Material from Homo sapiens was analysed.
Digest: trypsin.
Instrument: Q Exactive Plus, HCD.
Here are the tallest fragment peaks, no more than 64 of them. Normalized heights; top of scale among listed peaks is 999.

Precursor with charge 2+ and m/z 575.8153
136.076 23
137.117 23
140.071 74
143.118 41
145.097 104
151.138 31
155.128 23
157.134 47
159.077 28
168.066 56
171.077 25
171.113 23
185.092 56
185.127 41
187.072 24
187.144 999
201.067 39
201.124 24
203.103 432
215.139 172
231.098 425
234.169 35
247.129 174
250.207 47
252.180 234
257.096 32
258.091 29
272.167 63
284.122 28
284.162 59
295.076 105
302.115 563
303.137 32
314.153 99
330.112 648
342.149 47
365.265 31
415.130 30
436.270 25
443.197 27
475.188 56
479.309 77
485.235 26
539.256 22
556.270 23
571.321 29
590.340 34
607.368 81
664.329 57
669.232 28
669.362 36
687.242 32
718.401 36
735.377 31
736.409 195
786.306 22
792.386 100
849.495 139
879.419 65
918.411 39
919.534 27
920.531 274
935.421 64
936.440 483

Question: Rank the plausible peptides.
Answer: TEALEQGGLPK(+8) [confident, 99%]

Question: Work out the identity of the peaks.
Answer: 137.117: y1-H2O, 155.128: y1, 203.103: a2, 231.098: b2, 234.169: y2-H2O, 252.180: y2, 284.122: b3-H2O, 365.265: y3, 479.309: y5, 590.340: y6-NH3, 607.368: y6, 718.401: y7-H2O, 736.409: y7, 849.495: y8, 920.531: y9

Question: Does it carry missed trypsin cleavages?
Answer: None present.